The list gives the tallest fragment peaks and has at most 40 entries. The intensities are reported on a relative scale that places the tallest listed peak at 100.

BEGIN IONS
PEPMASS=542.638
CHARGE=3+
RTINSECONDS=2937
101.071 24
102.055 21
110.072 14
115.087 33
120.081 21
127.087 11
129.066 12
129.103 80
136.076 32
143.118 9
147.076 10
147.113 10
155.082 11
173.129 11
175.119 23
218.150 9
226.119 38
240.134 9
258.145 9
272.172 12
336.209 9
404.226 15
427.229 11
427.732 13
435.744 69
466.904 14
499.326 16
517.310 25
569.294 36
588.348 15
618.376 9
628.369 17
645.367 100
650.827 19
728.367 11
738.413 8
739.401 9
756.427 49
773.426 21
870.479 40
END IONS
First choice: KLSGLEQPQGALQTR, probability 0.99
Theoretical neutral mass: 1624.8897 Da
Bond coverage: 9 of 14
Protein: WD repeat-containing protein 74 (WDR74, Q6RFH5)
Protein's organism: Homo sapiens
Residues the ladder does not order: K1-L5, Q13-T14
Fragment annotation:
y1 175.119
y3 404.226
y4 517.310
y5 588.348
y6 645.367
y7 773.426
y8 870.479
y8++ 435.744
b5 499.326
b6 628.369
b7 756.427
y8-NH3++ 427.229
b7-H2O 738.413
b7-NH3 739.401
int GA 129.066
int QP 226.119
int LSG-H2O 240.134
int LSG 258.145
Imm-Q 101.071
Imm-E 102.055

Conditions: Sample: Homo sapiens. Sample details: strain: K562; material: nuclear fraction; extract: total protein; method: nanoLC-MS/MS Q Exactive Plus, data-dependent. Cleaved with trypsin. Fragmentation was carried out by HCD.